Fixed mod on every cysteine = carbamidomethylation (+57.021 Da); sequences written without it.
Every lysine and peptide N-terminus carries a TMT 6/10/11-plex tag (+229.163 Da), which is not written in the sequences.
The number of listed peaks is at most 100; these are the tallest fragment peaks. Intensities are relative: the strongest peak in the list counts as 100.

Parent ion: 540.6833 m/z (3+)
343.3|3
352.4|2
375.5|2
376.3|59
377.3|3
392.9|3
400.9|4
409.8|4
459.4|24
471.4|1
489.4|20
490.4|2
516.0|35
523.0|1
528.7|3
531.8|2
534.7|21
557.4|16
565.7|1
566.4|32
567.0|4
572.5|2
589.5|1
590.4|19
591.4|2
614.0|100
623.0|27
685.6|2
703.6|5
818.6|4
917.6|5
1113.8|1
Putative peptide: TSLTSVVLTLK
P(correct): 99%
Could also be: none
Modifications: only the fixed ones
Molecular formula: C68[13C]8H136N14[15N]2O21
Intensity explained: 95%
Backbone bonds with an ion: 5 of 10
From protein: Probable ATP-dependent RNA helicase DHX40 (DHX40, Q8IX18)
Protein positions: 429-439
Observed mass: 1619.028 Da
Residues whose order the peaks leave open: T1-V6
Interpreted peaks: 376.3 -> y1 +K, 489.4 -> y2 +L, 590.4 -> y3 +T, 703.6 -> y4 +L, 352.4 -> y4 2+, 818.6 -> b6, 409.8 -> b6 2+, 917.6 -> b7 +V, 459.4 -> b7 2+, 516.0 -> b8 2+ +L, 566.4 -> b9 2+ +T, 623.0 -> b10 2+ +L, 471.4 -> y2-H2O, 685.6 -> y4-H2O, 392.9 -> y5-H2O 2+, 400.9 -> b6-H2O 2+, 557.4 -> b9-H2O 2+, 614.0 -> b10-H2O 2+, 534.7 -> precursor-H2O 3+, 377.3 -> y1 isotope, 490.4 -> y2 isotope, 591.4 -> y3 isotope

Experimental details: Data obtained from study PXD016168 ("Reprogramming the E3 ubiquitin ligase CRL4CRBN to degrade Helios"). The sample comes from Homo sapiens. Sample conditions: run type: fraction series; strain: Jurkat; material: cells; health: T-cell acute lymphoblastic leukemia cell line; time: 4 hours; tmt channels: vehicle (DMSO) x3, ALV1 1 µM, ALV2 1 µM; fraction: 16. Enzyme: trypsin. Mass spectrometer: Orbitrap Fusion Lumos. Fragmentation method: CID. The fragment scans are low resolution (about ±0.5 m/z).